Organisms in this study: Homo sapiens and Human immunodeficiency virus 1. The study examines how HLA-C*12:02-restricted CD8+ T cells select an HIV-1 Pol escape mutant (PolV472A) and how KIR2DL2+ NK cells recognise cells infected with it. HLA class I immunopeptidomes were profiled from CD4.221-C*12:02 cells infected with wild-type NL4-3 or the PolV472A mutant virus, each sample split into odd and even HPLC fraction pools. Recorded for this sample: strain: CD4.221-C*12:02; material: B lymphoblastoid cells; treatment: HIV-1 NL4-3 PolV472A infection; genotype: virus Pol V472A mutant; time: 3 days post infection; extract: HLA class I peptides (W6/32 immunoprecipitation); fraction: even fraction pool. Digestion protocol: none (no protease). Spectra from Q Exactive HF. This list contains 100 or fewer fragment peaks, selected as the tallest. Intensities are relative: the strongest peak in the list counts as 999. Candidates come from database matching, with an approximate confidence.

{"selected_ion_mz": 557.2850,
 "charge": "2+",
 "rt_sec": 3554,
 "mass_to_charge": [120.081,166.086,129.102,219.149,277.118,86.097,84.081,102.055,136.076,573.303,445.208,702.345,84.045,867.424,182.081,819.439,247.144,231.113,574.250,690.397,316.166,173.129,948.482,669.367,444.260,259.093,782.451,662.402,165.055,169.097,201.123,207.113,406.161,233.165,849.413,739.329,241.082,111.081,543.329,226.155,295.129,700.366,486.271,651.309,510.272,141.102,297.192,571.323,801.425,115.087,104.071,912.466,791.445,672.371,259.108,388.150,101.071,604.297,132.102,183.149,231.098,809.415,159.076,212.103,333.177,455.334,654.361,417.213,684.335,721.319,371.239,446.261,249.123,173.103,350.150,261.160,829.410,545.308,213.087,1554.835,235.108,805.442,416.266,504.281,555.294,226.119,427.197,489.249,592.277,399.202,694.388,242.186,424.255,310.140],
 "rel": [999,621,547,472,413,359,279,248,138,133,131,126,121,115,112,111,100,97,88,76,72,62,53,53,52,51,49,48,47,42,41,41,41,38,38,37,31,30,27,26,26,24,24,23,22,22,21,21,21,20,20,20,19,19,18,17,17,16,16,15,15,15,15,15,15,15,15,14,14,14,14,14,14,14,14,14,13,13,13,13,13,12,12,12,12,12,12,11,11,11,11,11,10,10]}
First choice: FVKPAFEEF (99%)
Modified residues: none
Elemental formula: C56H76N10O14
Calculated mass: 1112.5542 Da
Share of listed intensity explained: 63%
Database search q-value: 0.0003
Observed mass: 1112.555 Da
Annotation:
mz,ion
120.081,Imm-F
166.086,y1
219.149,a2
277.118,y2-H2O
84.081,Imm-K-NH3
102.055,Imm-E
445.208,int. PAFE
84.045,Imm-E-H2O
867.424,y7
819.439,b7
247.144,b2
574.250,int. PAFEE
690.397,b6
316.166,int. PAF
948.482,b8
444.260,int. KPAF
259.093,int. EE
662.402,a6
169.097,int. PA
406.161,y3-H2O
849.413,y7-H2O
739.329,y6
241.082,int. EE-H2O
543.329,b5
226.155,int. KP
295.129,y2
141.102,int. PA-CO
297.192,int. KPA
801.425,b7-H2O
791.445,a7
231.098,int. EE-CO
721.319,y6-H2O